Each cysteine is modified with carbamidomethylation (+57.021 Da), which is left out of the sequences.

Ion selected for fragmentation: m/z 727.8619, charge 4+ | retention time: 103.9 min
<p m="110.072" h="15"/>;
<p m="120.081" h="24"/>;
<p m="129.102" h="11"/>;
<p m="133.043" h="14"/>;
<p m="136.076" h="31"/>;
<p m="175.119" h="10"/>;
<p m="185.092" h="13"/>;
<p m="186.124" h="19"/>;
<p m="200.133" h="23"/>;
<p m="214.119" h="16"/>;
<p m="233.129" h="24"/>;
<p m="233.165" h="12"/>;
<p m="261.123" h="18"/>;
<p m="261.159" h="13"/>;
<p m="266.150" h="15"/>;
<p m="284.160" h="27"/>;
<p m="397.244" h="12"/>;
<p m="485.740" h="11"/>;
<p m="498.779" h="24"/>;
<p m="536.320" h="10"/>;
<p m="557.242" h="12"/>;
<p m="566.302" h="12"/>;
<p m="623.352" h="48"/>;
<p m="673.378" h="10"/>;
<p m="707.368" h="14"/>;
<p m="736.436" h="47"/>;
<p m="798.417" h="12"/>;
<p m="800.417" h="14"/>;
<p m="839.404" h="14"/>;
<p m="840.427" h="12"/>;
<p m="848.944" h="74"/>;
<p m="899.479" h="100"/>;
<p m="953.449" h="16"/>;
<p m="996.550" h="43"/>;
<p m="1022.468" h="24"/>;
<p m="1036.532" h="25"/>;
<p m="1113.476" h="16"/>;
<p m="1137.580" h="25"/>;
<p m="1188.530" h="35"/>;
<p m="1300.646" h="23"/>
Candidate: GGPVHIDYNCVPSVIYTHPEVGWVGR
Conf.: high, 90%
Close rivals: none in contention
Formula: C132H194N36O37S; Bonds covered: 12 of 25; Source protein: Dihydrolipoyl dehydrogenase (GEV33_007518, A0A8J6LIR6); Observed mass: 2907.418 Da; Order taken from the database: G1-Y8, S13-V14, P19-E20, V21-G25
Identified fragments: 899.479 (y8); 848.944 (y15^2); 136.076 (immonium Y); 284.160 (internal-VPS); 1036.532 (y9); 1137.580 (y10); 1300.646 (y11); 953.449 (b9); 1113.476 (b10); 266.150 (internal-VPS-18); 110.072 (immonium H); 707.368 (y12^2); 133.043 (immonium C(cam)); 839.404 (b8); 800.417 (y14^2); 185.092 (internal-PS); 840.427 (y15-17^2); 557.242 (b10^2); 566.302 (y15^3); 397.244 (internal-PSVI); 175.119 (y1); 673.378 (y6)
Likely co-fragmented peptide: GGVATSHATSFGDPYLSTLFR, 3+, precursor 728.70. Ions: 214.119 (b3); 536.320 (y4); 623.352 (y5); 736.436 (y6); 996.550 (y8); 1188.530 (b13)

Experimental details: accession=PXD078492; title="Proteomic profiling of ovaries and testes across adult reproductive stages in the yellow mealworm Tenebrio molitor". Material from Tenebrio molitor was analysed. Sample conditions: material: ovary; time: 1 days post-eclosion. The peptides come from proteins digested with trypsin. Which instrument and fragmentation? Q Exactive HF and HCD.